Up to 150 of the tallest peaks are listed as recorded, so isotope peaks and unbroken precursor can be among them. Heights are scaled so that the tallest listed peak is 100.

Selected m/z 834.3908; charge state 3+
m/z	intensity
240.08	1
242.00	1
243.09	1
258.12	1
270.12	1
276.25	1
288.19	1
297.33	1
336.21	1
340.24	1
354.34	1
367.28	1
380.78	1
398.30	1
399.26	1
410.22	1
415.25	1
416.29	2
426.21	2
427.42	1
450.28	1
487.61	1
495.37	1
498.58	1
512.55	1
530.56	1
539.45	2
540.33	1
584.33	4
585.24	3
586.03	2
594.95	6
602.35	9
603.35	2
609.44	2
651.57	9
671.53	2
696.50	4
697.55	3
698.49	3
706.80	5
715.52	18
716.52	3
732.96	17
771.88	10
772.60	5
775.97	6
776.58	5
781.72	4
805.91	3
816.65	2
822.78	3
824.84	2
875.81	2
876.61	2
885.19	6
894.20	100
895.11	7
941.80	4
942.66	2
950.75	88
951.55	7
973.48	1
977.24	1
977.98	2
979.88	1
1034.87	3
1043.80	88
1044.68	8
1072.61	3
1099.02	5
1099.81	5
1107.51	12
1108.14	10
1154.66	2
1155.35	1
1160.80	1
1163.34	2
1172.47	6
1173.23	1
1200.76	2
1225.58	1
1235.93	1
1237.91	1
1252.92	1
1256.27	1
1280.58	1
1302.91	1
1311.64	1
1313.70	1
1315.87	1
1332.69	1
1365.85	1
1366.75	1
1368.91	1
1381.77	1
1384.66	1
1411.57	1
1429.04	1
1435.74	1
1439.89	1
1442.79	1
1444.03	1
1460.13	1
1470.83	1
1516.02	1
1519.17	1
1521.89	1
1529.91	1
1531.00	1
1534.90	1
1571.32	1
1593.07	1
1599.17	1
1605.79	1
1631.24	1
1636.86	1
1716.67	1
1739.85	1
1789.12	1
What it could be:
1. SAEQWIDELQLESHPEGGFYR(+10), confident
Calculated monoisotopic mass: 2500.1534 Da
Explained intensity: 69%
Cleavages seen: 9 of 20
Protein match: DUF985 domain-containing protein (NWMN_0639, A0A0H3KBE4)
Location: 3-23
Order taken from the database: S1-E3, D7-E8, E12-E16, G17-R21
Annotation: b4 = 416.29, b5-H2O = 584.33, y10 2+ = 594.95, b5 = 602.35, b5 13C = 603.35, y5 = 609.44, y11 2+ = 651.57, y12 2+ or b6 = 715.52, y18-H2O 3+ = 732.96, y13 2+ = 771.88, b14-H2O 2+ = 824.84, y15 2+ = 894.20, y16 2+ = 950.75, y17 2+ = 1043.80, b9 = 1072.61, y18 2+ = 1107.51, b10 = 1200.76

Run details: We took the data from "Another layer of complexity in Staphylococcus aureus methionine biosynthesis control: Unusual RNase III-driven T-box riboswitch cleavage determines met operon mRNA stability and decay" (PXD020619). Species: Staphylococcus aureus subsp. aureus str. Newman. Recorded for this sample: strain: Newman; material: cells; medium: chemically defined medium without methionine; treatment: methionine addition after methionine deprivation; dose: 10 mM methionine. The peptides result from digestion with trypsin. Fragment m/z values are accurate only to about 0.5.